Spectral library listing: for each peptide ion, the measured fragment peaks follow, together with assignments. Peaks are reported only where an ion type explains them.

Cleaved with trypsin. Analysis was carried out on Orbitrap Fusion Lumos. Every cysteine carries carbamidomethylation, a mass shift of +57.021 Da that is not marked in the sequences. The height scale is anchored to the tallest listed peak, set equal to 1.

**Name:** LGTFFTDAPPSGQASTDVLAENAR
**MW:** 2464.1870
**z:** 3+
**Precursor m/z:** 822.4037
Ion m/z | Height | Ion
:--- | :--- | :---
169.096 | 0.13 | internal AP
171.114 | 0.19 | b2
175.119 | 0.29 | y1
185.092 | 0.28 | internal PS
185.128 | 0.14 | internal LA
216.097 | 0.14 | internal EN-CO
217.080 | 0.22 | internal TD
244.094 | 0.18 | internal EN
360.198 | 0.20 | y3
489.243 | 0.28 | y4
560.276 | 0.72 | y5
673.360 | 0.93 | y6
772.429 | 0.39 | y7
806.896 | 0.34 | y16++
887.455 | 0.45 | y8
988.494 | 0.31 | y9
1075.533 | 1.00 | y10
END
Certainty: very strong, 99%

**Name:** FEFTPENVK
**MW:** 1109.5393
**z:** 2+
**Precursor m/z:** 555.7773
Ion m/z | Height | Ion
:--- | :--- | :---
120.080 | 0.73 | imm(F)
129.102 | 0.05 | y1-H2O
130.086 | 0.03 | y1-NH3
147.113 | 0.06 | y1
171.113 | 0.02 | internal TP-CO
199.108 | 0.03 | internal TP
227.103 | 0.06 | internal PE
246.181 | 0.02 | y2
249.123 | 0.87 | a2
277.119 | 0.46 | b2
341.146 | 0.23 | internal PEN
343.198 | 0.04 | y3-NH3
360.225 | 0.13 | y3
424.187 | 0.04 | b3
440.213 | 0.16 | internal PENV
442.193 | 0.04 | internal TPEN
471.256 | 0.02 | y4-H2O
489.267 | 0.04 | y4
525.233 | 0.02 | b4
568.310 | 0.03 | y5-H2O
569.294 | 0.08 | y5-NH3
586.320 | 1.00 | y5
669.357 | 0.03 | y6-H2O
687.367 | 0.24 | y6
816.425 | 0.16 | y7-H2O
834.438 | 0.64 | y7
945.464 | 0.08 | y8-H2O
963.478 | 0.14 | y8
END
Certainty: very strong, 99%

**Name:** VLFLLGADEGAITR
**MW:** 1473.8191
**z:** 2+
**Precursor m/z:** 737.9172
Ion m/z | Height | Ion
:--- | :--- | :---
175.119 | 0.05 | y1
185.165 | 0.16 | a2
199.180 | 0.02 | internal LL-CO
213.160 | 0.32 | b2
227.175 | 0.03 | internal LL
233.165 | 0.14 | internal LF-CO
242.150 | 0.01 | internal LGA
259.140 | 0.02 | y2-NH3
261.159 | 0.17 | internal LF
276.166 | 0.03 | y2
343.199 | 0.01 | internal GAIT
360.228 | 0.26 | b3
372.225 | 0.01 | y3-NH3
373.135 | 0.01 | internal GADE
374.244 | 0.12 | internal LFL
389.250 | 0.02 | y3
445.317 | 0.05 | a4
460.289 | 0.01 | y4
473.312 | 0.05 | b4
517.308 | 0.14 | y5
628.338 | 0.03 | y6-H2O
646.351 | 0.29 | y6
744.349 | 0.01 | y7-NH3
761.377 | 0.14 | y7
832.415 | 0.16 | y8
871.434 | 0.02 | y9-H2O
872.408 | 0.02 | y9-NH3
889.436 | 1.00 | y9
984.505 | 0.03 | y10-H2O
1002.527 | 0.56 | y10
1115.605 | 0.25 | y11
1262.672 | 0.22 | y12
END
Certainty: very strong, 99%